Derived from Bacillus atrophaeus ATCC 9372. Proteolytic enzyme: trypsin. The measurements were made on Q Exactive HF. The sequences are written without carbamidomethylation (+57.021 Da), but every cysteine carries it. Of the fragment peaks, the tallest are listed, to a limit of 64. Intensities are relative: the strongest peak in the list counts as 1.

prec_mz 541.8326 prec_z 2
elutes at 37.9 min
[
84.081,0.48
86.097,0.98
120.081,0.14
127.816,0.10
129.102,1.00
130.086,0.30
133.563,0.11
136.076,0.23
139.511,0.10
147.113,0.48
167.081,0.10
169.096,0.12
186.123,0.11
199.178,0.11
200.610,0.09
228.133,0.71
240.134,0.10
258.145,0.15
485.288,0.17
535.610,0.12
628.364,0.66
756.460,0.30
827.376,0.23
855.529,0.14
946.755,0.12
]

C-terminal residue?
Lysine (K)

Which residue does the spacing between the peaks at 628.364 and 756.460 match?
A gap of 128.096 fits lysine (K), residue mass 128.095.

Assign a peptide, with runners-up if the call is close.
LNVKPALAEK
Confidence: 99%

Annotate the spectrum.
84.081 (imm. K-17) | 86.097 (imm. L/I) | 129.102 (y1-18) | 130.086 (y1-17) | 147.113 (y1) | 169.096 (int. PA) | 228.133 (b2) | 258.145 (y2-18) | 485.288 (y9^2) | 628.364 (y6) | 756.460 (y7) | 855.529 (y8)

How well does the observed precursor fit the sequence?
We calculate m/z 541.8320, so the error is +1.0 ppm.

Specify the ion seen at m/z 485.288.
The ion y9^2 accounts for m/z 485.288: the last 9 residues (NVKPALAEK), charge 2+.